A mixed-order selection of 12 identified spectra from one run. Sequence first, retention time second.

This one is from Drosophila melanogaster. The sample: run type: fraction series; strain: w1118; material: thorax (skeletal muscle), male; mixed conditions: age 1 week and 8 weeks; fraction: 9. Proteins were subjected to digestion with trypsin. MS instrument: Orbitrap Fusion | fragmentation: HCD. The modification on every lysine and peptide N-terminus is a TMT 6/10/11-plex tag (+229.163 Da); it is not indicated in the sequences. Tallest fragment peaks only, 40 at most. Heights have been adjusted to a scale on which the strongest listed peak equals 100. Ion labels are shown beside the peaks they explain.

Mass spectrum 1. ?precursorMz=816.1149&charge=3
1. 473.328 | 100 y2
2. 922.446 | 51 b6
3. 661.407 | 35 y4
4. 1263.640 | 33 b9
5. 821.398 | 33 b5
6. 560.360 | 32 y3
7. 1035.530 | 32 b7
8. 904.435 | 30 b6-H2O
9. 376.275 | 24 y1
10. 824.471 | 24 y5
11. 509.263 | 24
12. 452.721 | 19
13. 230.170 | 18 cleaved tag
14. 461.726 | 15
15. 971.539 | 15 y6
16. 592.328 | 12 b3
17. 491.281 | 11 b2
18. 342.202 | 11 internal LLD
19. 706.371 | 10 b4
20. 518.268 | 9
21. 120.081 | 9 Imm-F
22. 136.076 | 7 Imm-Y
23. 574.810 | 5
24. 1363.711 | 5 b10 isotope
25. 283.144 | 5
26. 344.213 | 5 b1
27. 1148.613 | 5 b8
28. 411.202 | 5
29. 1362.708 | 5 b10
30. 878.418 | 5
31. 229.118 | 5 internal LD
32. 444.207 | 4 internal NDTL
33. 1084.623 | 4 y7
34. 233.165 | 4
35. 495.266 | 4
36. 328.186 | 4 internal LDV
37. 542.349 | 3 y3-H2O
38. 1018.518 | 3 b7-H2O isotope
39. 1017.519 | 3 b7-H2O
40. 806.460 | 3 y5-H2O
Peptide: NFTNDTLLDVLFYTSPK
Conf.: 99%
tR = 142.9 min

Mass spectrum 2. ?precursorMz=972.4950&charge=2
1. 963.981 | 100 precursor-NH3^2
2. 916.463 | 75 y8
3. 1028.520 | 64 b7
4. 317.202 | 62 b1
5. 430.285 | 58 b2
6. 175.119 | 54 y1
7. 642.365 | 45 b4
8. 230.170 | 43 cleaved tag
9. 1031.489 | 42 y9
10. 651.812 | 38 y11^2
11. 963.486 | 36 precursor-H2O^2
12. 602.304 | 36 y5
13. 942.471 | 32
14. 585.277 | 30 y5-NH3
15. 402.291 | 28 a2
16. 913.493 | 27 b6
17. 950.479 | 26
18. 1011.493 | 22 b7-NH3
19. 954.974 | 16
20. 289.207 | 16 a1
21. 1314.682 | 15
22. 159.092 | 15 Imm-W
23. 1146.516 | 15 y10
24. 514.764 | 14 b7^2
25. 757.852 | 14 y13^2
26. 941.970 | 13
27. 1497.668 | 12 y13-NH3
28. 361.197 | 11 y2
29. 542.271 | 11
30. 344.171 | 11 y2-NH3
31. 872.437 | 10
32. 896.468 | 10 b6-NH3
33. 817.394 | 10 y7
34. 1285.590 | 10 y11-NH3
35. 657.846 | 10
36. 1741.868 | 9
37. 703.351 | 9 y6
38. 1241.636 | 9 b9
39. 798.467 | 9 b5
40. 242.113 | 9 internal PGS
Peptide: SLPDRDDVNTPGSWR
Conf.: 99%
tR = 42.1 min

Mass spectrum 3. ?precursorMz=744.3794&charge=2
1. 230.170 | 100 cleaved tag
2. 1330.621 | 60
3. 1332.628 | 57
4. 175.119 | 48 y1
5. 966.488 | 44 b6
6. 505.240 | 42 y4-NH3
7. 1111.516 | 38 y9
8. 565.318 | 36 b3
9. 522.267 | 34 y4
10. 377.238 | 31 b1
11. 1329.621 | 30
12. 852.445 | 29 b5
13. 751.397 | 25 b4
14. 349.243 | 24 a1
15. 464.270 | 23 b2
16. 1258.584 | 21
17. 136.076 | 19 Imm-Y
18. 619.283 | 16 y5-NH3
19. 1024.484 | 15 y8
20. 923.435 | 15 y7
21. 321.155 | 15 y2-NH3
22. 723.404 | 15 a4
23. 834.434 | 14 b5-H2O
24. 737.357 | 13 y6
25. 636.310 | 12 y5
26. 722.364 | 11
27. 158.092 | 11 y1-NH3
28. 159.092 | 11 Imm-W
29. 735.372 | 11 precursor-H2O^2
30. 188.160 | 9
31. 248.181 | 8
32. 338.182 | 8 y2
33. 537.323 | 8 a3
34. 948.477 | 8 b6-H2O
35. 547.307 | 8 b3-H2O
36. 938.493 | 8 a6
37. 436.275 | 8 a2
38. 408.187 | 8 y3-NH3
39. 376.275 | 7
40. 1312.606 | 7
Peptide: FSTWTNPSYR
Conf.: 99%
tR = 60.1 min

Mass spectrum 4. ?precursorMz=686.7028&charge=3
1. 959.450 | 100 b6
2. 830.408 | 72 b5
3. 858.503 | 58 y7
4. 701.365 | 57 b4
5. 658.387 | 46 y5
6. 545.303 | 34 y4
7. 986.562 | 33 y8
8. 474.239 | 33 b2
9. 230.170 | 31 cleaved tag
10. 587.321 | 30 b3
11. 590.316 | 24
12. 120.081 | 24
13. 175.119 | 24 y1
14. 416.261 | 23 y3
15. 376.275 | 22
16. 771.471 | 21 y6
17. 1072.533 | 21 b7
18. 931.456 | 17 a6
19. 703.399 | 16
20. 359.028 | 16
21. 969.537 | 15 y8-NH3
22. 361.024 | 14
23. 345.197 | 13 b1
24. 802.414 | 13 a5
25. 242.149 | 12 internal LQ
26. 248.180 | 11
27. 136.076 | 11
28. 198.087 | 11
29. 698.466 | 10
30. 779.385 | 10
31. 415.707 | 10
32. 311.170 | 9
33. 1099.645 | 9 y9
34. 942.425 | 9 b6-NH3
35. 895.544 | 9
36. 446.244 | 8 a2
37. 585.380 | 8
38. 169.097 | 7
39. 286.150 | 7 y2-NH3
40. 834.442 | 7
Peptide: DELNEELQSLLELQR
Conf.: 99%
tR = 125.9 min

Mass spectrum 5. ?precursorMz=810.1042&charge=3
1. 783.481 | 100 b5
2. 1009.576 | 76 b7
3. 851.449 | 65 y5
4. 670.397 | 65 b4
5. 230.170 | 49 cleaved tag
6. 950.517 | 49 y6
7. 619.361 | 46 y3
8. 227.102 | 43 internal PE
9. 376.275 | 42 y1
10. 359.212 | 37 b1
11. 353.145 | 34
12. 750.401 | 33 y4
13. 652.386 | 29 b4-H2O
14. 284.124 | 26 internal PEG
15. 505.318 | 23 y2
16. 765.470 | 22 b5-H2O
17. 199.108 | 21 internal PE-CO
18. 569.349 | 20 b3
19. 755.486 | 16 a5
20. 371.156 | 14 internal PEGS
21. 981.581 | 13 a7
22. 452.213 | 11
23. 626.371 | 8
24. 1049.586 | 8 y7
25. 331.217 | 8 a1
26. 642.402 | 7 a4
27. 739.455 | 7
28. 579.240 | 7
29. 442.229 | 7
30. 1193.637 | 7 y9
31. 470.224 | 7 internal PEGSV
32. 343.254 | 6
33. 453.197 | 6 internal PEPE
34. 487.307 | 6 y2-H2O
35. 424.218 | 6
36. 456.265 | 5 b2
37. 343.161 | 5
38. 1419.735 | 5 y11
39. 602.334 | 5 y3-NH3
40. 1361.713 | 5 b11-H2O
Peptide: EPLTLPEPEGSVVTMNEK
Conf.: 99%
tR = 95.4 min

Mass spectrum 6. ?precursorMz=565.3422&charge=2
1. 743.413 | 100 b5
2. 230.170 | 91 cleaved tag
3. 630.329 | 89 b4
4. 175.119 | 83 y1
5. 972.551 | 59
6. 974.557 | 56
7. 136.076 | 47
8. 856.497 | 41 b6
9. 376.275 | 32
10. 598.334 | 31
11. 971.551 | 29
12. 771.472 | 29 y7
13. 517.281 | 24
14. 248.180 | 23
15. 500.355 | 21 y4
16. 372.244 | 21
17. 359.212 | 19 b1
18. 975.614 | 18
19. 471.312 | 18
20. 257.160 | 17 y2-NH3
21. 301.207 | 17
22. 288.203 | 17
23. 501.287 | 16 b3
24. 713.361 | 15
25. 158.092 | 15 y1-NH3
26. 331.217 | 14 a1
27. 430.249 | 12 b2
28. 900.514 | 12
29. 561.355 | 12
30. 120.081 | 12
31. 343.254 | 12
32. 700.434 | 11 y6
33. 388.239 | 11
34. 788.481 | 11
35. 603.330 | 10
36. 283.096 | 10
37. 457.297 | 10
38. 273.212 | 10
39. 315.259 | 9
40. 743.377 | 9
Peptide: EAAELIVR
Conf.: 99%
tR = 51.7 min

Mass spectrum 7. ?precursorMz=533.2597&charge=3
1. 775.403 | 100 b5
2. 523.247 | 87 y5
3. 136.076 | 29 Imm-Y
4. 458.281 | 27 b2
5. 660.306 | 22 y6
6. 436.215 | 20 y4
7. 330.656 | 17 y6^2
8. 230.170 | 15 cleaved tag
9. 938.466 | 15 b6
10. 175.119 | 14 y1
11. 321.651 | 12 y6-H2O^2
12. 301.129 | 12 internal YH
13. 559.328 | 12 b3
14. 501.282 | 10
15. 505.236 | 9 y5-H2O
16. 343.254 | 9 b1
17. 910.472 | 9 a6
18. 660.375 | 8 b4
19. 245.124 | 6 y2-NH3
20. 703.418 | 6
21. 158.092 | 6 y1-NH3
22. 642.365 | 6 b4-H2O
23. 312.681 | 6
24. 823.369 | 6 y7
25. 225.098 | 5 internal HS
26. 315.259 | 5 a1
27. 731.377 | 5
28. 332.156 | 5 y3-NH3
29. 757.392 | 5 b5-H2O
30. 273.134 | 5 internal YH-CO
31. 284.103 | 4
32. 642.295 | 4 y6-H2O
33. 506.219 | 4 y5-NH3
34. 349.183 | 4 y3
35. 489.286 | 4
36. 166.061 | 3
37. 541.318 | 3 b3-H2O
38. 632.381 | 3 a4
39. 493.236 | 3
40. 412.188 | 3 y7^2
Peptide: LDTTDYHSSSSR
Conf.: 99%
tR = 29.2 min

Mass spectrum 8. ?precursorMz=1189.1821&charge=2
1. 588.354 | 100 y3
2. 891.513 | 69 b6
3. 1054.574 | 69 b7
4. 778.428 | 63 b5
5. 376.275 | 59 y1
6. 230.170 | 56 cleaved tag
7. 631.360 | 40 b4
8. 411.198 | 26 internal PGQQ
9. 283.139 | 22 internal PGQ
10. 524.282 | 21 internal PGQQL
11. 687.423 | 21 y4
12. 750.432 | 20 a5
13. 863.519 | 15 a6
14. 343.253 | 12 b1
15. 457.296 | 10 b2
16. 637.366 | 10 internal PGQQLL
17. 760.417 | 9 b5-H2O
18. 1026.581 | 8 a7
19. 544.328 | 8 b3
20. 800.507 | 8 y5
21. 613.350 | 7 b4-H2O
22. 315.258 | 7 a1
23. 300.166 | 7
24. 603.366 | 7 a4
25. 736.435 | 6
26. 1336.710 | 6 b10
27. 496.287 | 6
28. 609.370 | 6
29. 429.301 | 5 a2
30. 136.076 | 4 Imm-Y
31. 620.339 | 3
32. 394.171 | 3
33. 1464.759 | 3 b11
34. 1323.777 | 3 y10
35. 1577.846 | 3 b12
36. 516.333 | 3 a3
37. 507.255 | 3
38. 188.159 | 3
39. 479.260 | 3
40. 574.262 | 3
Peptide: LNSSFIYPGQQLLVPDK
Conf.: 99%
tR = 117.8 min

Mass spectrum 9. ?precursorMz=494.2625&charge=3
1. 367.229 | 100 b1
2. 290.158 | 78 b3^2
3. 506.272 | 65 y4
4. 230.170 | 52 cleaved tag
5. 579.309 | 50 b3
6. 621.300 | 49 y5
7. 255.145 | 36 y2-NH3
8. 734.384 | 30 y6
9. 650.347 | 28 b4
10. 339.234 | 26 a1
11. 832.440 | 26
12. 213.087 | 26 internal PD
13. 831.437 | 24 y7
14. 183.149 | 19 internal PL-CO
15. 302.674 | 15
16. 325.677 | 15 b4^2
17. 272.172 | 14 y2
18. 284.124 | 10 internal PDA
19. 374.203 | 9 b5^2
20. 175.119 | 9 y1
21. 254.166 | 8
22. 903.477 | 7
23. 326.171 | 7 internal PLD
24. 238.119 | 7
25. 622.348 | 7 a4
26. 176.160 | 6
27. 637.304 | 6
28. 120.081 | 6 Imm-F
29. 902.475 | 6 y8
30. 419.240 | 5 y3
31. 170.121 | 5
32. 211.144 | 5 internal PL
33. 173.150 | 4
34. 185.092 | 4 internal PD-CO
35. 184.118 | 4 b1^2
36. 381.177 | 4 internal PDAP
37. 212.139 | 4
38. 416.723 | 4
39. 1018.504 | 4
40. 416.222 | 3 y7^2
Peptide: HPDAPLDSFPR
Conf.: 99%
tR = 44.0 min

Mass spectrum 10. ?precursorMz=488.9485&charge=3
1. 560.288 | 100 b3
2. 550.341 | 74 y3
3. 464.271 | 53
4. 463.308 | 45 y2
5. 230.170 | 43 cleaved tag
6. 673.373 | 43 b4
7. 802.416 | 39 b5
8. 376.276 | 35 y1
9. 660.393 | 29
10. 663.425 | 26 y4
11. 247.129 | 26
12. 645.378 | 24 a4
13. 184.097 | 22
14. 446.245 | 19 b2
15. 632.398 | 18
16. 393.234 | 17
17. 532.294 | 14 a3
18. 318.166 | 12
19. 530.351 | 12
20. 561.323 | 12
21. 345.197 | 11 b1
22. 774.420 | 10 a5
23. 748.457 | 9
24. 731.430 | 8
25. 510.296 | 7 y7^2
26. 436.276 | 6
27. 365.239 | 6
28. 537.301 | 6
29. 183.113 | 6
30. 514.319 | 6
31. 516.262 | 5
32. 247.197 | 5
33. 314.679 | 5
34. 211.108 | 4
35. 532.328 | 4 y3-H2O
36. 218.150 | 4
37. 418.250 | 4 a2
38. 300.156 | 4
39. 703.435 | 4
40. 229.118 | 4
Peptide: DTNLELSSK
Conf.: 99%
tR = 45.9 min

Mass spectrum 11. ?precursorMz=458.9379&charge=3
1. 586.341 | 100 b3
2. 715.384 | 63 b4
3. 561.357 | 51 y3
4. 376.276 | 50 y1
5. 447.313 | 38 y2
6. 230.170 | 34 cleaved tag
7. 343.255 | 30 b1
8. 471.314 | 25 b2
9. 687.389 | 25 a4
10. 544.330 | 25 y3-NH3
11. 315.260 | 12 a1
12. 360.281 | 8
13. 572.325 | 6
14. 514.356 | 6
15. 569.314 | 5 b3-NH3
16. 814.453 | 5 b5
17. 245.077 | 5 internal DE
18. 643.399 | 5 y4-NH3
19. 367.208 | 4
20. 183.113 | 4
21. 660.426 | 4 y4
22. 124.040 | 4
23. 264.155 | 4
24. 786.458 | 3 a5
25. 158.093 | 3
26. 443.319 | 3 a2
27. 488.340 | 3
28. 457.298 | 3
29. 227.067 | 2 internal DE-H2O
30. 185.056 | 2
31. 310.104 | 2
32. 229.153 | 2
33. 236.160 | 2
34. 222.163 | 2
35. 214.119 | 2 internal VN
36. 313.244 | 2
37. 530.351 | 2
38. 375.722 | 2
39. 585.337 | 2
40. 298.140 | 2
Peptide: IQDEVNAK
Conf.: 99%
tR = 39.1 min

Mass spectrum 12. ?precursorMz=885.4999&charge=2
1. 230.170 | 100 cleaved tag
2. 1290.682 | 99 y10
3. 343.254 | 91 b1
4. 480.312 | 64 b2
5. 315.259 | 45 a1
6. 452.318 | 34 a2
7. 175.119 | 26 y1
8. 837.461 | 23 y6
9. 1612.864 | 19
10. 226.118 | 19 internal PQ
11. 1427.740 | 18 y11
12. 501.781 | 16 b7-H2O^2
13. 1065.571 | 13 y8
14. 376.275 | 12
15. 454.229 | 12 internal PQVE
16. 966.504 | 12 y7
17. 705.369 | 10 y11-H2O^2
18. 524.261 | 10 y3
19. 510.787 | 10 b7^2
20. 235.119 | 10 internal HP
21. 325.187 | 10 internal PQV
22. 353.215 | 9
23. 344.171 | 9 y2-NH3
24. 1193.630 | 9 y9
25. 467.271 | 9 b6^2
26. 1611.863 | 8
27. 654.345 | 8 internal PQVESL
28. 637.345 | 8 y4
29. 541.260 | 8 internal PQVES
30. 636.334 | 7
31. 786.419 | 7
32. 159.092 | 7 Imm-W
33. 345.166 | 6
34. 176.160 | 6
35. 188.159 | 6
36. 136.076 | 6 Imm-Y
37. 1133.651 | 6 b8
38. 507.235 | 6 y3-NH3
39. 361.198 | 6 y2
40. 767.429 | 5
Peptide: LHPQVESLIYWR
Conf.: 99%
tR = 89.0 min